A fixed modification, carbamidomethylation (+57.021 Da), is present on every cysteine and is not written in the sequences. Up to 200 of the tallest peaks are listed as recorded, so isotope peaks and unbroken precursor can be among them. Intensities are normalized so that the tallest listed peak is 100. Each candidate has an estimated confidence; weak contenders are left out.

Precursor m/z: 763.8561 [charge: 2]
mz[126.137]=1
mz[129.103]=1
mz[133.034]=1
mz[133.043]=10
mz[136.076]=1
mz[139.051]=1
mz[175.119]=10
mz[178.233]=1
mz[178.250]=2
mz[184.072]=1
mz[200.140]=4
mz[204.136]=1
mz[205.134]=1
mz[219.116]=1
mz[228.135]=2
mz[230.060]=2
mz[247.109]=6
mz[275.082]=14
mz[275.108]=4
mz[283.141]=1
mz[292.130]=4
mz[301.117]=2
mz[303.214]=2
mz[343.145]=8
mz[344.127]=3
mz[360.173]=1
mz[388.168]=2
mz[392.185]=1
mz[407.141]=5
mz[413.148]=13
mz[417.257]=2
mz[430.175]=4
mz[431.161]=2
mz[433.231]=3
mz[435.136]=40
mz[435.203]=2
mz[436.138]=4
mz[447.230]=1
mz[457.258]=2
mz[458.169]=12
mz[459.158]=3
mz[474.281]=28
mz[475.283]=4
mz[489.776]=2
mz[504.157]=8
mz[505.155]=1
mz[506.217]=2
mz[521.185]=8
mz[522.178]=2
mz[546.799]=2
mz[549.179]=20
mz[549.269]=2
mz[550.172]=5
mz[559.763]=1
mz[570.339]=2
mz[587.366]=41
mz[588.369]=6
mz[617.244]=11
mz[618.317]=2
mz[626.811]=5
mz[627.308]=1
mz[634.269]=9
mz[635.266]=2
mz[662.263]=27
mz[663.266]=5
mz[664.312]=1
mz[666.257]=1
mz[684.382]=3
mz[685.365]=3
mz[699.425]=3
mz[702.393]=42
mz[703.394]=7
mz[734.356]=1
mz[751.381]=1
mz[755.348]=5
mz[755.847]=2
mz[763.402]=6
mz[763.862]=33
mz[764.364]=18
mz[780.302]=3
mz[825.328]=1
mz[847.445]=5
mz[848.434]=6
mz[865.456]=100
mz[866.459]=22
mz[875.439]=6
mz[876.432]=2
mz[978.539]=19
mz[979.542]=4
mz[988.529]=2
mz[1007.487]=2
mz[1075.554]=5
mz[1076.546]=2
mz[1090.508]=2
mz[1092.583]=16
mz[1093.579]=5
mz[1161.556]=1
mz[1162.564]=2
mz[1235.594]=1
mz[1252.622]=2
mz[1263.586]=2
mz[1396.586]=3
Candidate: [Gln->pyro-Glu]-QYCNIYDIGNKR, high
Theoretical neutral mass: 1525.6984 Da
Intensity explained: 80%
From protein: Aspartic protease 6 (asp-6, O01530)
Residues: 369-380
Stretches of unproven order: Q1-Y2
Peak assignments:
- 865.456: y7
- 702.393: y6
- 587.366: y5
- 435.136: b3
- 763.862: prec++
- 474.281: y4
- 662.263: b5
- 866.459: y7 13C
- 549.179: b4
- 978.539: y8
- 764.364: prec++ 13C
- 1092.583: y9
- 275.082: internal CN
- 175.119: y1
- 133.043: immonium C(cam)
- 634.269: a5
- 521.185: a4
- 703.394: y6 13C
- 588.369: y5 13C
- 247.109: a2
- 848.434: y7-NH3
- 1093.579: y9 13C
- 847.445: y7-H2O
- 1075.554: y9-NH3
- 755.348: prec-NH3++
- 663.266: b5 13C
- 407.141: a3
- 626.811: y10++
- 979.542: y8 13C
- 200.140: internal NI-CO
- 436.138: b3 13C
- 475.283: y4 13C
- 275.108: b2
- 685.365: y6-NH3
- 433.231: y7++
- 684.382: y6-H2O
- 303.214: y2
- 546.799: y9++
- 417.257: y3
- 755.847: prec-NH3++ 13C
- 570.339: y5-NH3
- 388.168: internal CNI
- 457.258: y4-NH3
- 1252.622: y10
- 228.135: internal NI
- 489.776: y8++
- 635.266: a5 13C
- 627.308: y10++ 13C
- 136.076: immonium Y
- 825.328: b6
- 392.185: internal IYD
- 1235.594: y10-NH3

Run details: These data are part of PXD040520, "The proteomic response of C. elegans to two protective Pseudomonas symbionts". Origin (species): Caenorhabditis elegans. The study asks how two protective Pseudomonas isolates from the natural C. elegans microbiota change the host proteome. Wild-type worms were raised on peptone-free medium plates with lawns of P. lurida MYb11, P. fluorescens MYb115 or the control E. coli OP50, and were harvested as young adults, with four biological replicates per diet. About 1,500 worms per replicate were lysed with SDS/guanidinium buffer, sonicated with glass beads, reduced, alkylated and digested by SP3. Label-free DDA HCD nanoLC-MS/MS used a 2 h gradient on a 50 cm C18 column with an Orbitrap Fusion Lumos. The sample: material: whole body; genotype: wild type; treatment: Pseudomonas lurida MYb11; time: 12 h post L4 (young adult); medium: peptone-free medium plates. Proteins were cut into peptides with trypsin. Tandem mass spectra were obtained on Orbitrap Fusion Lumos by means of HCD fragmentation.